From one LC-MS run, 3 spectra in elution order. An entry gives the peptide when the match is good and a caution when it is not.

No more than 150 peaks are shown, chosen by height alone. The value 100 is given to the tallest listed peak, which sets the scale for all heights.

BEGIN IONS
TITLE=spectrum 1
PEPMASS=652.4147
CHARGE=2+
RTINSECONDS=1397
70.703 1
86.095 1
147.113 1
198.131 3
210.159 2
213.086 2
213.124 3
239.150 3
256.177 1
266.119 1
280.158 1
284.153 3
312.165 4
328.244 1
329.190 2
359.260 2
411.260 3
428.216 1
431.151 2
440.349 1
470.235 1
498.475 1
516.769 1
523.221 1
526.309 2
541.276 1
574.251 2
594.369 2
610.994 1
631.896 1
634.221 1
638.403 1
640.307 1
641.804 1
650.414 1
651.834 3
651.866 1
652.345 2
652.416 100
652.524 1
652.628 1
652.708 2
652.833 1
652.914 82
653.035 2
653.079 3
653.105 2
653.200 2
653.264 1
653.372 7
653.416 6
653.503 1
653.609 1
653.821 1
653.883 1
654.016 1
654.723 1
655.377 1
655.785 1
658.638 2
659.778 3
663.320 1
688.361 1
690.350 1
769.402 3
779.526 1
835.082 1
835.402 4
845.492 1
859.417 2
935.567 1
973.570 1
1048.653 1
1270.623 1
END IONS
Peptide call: VRLPLSLPVGPR, probability 80%
Ions assigned: imm. L/I (86.10) | b_2-NH3 (239.15) | b_2 (256.18) | y_3-NH3 (312.17) | y_3 (329.19) | int. LPLS (411.26) | y_11-NH3²⁺ (594.37) | y_6 (638.40) | p²⁺ (652.42) | b_7 (779.53) | y_9 (935.57) | y_10 (1048.65)

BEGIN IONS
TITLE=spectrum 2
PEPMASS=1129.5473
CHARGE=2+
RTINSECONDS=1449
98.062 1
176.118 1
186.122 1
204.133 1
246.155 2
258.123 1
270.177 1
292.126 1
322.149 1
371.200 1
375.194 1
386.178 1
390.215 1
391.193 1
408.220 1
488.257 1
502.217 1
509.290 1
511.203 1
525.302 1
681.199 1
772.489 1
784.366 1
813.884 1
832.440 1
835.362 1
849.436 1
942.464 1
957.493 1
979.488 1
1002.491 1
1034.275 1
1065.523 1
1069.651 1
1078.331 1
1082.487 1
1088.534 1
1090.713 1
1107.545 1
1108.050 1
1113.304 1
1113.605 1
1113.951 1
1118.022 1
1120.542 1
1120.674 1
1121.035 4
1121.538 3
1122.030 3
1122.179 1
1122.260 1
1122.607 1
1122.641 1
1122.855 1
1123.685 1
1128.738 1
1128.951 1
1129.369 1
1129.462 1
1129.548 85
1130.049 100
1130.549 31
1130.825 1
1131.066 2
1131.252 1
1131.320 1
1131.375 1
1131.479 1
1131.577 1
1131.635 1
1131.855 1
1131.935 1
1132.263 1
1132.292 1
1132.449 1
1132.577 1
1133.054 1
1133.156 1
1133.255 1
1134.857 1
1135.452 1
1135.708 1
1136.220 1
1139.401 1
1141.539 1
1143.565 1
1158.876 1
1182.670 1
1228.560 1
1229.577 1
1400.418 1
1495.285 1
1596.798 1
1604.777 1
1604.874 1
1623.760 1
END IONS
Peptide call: unidentified

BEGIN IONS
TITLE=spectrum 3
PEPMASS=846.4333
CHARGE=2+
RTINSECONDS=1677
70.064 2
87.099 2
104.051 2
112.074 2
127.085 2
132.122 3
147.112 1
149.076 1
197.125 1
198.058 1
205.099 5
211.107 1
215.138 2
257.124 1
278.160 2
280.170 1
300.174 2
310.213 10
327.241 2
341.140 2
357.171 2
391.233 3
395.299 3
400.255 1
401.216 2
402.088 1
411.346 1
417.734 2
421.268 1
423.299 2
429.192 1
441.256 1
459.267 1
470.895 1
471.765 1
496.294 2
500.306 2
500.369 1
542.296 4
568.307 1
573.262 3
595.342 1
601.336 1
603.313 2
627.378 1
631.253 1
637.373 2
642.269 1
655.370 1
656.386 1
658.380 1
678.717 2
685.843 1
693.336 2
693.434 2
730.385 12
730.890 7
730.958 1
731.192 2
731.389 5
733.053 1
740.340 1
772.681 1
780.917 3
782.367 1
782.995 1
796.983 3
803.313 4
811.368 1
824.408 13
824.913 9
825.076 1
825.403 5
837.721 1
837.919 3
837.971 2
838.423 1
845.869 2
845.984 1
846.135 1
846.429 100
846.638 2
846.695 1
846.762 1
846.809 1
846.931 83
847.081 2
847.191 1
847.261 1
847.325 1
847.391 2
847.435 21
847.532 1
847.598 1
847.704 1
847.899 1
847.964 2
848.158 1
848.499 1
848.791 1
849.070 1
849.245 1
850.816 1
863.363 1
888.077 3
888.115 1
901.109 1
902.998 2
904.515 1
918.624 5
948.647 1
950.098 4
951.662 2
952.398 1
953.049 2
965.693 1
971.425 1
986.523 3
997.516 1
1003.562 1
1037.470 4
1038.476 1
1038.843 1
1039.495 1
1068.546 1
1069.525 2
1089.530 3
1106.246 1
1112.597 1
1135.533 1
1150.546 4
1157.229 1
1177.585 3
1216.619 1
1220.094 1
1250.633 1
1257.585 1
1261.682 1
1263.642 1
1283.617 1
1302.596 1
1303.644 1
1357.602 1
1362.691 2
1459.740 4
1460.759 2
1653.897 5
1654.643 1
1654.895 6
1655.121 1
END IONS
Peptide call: unknown

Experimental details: Protease used: trypsin. Dissociation method: CID.